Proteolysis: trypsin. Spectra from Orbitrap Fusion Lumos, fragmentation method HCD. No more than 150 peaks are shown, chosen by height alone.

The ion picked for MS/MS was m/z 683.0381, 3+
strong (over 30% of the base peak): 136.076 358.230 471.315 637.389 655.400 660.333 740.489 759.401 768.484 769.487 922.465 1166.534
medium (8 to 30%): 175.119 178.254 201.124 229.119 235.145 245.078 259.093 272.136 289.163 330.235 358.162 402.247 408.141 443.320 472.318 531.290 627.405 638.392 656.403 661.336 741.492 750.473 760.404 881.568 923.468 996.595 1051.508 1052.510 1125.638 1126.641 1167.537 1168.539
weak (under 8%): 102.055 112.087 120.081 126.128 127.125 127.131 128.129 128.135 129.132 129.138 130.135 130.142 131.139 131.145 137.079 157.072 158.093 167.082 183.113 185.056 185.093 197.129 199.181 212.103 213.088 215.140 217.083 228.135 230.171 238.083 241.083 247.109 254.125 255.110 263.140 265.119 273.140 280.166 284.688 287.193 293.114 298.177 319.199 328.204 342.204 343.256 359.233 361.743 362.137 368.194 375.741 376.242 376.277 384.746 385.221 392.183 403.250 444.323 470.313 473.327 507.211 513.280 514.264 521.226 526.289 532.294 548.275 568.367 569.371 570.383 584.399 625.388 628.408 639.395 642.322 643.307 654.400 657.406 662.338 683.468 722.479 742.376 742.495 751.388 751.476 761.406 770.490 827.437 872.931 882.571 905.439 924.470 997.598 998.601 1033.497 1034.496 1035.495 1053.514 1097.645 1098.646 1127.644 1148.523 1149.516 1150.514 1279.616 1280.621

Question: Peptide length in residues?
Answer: Length: 16 residues.

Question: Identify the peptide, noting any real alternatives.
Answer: [TMT6plex]-GALPSLIDEYVEEINR
Estimated probability: 99%

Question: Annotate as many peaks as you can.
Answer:
mz,ion
102.055,imm E
112.087,imm R-NH3
126.128,reporter
127.125,reporter
127.131,reporter
128.129,reporter
128.135,reporter
129.132,reporter
129.138,reporter
130.135,reporter
130.142,reporter
131.139,reporter
131.145,reporter
136.076,imm Y
137.079,imm Y+i
158.093,y1-NH3
167.082,internal PS-H2O
175.119,y1
183.113,internal SL-H2O
185.093,internal PS
201.124,internal SL
217.083,internal DE-CO
228.135,internal IN
229.119,internal ID
230.171,cleaved tag
235.145,internal YV-CO
241.083,internal EE-H2O
245.078,internal DE
259.093,internal EE
263.140,internal YV
265.119,internal EY-CO
272.136,y2-NH3
273.140,y2-NH3+i
280.166,internal LPS-H2O
287.193,b1
289.163,y2
293.114,internal EY
298.177,internal LPS
330.235,a2
342.204,internal LID
358.162,internal IDE
358.230,b2
359.233,b2+i
385.221,y3-NH3
392.183,internal EYV
402.247,y3
403.250,y3+i
408.141,internal DEY
443.320,a3
444.323,a3+i
471.315,b3
472.318,b3+i
507.211,internal DEYV
513.280,y4-H2O
514.264,y4-NH3
521.226,internal IDEY
526.289,internal PSLID
531.290,y4
532.294,y4+i
568.367,b4
569.371,b4+i
627.405,a5
628.408,a5+i
637.389,b5-H2O
638.392,b5-H2O+i
639.395,b5-H2O+2i
642.322,y5-H2O
643.307,y5-NH3
655.400,b5
656.403,b5+i
657.406,b5+2i
660.333,y5
661.336,y5+i
662.338,y5+2i
740.489,a6
741.492,a6+i
742.376,y6-NH3
742.495,a6+2i
750.473,b6-H2O
751.476,b6-H2O+i
759.401,y6
760.404,y6+i
761.406,y6+2i
768.484,b6
769.487,b6+i
770.490,b6+2i
881.568,b7
882.571,b7+i
905.439,y7-NH3
922.465,y7
923.468,y7+i
924.470,y7+2i
996.595,b8
997.598,b8+i
998.601,b8+2i
1033.497,y8-H2O
1034.496,y8-H2O+i
1035.495,y8-H2O+2i
1051.508,y8
1052.510,y8+i
1053.514,y8+2i
1097.645,a9
1098.646,a9+i
1125.638,b9
1126.641,b9+i
1127.644,b9+2i
1148.523,y9-H2O
1149.516,y9-NH3
1150.514,y9-NH3+i
1166.534,y9
1167.537,y9+i
1168.539,y9+2i
1279.616,y10
1280.621,y10+i

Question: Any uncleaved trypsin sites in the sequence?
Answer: No site was missed.

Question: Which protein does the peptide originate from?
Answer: Bifunctional NAD(P)H-hydrate repair enzyme (nnrD, B8G279), residues 144 to 159.

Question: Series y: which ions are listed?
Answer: y1, y2, y3, y4, y5, y6, y7, y8, y9 and y10.

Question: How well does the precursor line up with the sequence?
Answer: Theory gives m/z 683.0352; the error is then +4.3 ppm.